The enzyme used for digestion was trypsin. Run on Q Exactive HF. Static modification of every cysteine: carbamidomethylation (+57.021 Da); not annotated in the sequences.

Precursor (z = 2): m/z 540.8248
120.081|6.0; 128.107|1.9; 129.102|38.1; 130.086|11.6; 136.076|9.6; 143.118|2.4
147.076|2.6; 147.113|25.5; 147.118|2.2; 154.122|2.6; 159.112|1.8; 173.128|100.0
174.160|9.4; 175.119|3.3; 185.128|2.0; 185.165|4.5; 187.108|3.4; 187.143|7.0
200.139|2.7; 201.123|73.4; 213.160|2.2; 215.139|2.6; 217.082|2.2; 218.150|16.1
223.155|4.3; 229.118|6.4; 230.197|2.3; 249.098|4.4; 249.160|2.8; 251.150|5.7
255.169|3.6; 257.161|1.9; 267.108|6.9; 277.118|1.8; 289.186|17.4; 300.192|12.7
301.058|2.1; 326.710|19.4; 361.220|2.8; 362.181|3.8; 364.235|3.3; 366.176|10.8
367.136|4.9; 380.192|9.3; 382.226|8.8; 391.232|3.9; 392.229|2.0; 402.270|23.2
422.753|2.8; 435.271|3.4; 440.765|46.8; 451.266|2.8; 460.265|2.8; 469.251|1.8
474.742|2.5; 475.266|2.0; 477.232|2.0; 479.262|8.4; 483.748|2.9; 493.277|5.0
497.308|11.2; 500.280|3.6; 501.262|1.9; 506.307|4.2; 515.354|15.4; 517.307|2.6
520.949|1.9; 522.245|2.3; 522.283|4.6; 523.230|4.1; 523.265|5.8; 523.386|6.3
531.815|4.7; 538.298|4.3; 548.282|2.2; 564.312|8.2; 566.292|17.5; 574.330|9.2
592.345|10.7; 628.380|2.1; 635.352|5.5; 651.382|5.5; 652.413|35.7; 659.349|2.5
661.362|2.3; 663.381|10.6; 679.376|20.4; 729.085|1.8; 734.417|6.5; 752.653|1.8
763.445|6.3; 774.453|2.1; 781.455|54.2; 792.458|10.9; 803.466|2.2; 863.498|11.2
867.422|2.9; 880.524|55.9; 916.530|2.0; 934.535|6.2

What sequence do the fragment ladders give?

The precursor sits at m/z 540.8248 with charge 2+, so the neutral mass is 1079.635 Da.

y ions read from the C-terminal end; the starting point is water plus a proton (19.018):
y1 147.113: +128.095 = K
y2 218.150: +71.037 = A
y3 289.186: +71.036 = A
y4 402.270: +113.084 = L/I
y5 515.354: +113.084 = L/I
y6 652.413: +137.059 = H
y7 781.455: +129.042 = E
y8 880.524: +99.069 = V
MH+ exceeds the last y ion by 200.12, corresponding to a gap, perhaps L/I + S, or T + V

The b series is read from the N-terminus and starts from a proton (1.007):
b2 201.123: +200.116 = a gap, perhaps L/I + S, or T + V
b3 300.192: +99.069 = V
b5 566.292: +266.100 = a gap, perhaps E + H
b6 679.376: +113.084 = L/I
b7 792.458: +113.082 = L/I
b8 863.498: +71.040 = A
b9 934.535: +71.037 = A
Last b -> MH+ - H2O (whole peptide): 128.10 = K

Reading, N- to C-terminus: [gap 200.116]VEHLLAAK (unresolved stretches are given as masses). L = Leu or Ile.

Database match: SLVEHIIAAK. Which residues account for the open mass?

SL accounts for the 200.116 gap (calc. 200.116).
Peptide mass: 1079.634 Da (calculated).

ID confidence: 99%
Fragment matches: 147.113 is y1+ | 218.150 is y2+ | 289.186 is y3+ | 402.270 is y4+ | 515.354 is y5+ | 652.413 is y6+ | 326.710 is y6++ | 781.455 is y7+ | 391.232 is y7++ | 880.524 is y8+ | 440.765 is y8++ | 497.308 is y9++ | 201.123 is b2+ | 300.192 is b3+ | 566.292 is b5+ | 679.376 is b6+ | 792.458 is b7+ | 863.498 is b8+ | 934.535 is b9+ | 129.102 is y1-H2O+ | 130.086 is y1-NH3+ | 200.139 is y2-H2O+ | 763.445 is y7-H2O+ | 382.226 is y7-H2O++ | 548.282 is b5-H2O+ | 661.362 is b6-H2O+ | 774.453 is b7-H2O+ | 916.530 is b9-H2O+ | 173.128 is a2+ | 538.298 is a5+ | 651.382 is a6+ | 531.815 is precursor-H2O++ | 185.128 is int IA | 185.165 is int LV-CO | 213.160 is int LV | 223.155 is int HI-CO | 229.118 is int VE | 249.098 is int EH-H2O | 251.150 is int HI | 267.108 is int EH | 362.181 is int EHI-H2O | 364.235 is int HII | 366.176 is int VEH | 380.192 is int EHI | 435.271 is int HIIA | 479.262 is int LVEH | 493.277 is int EHII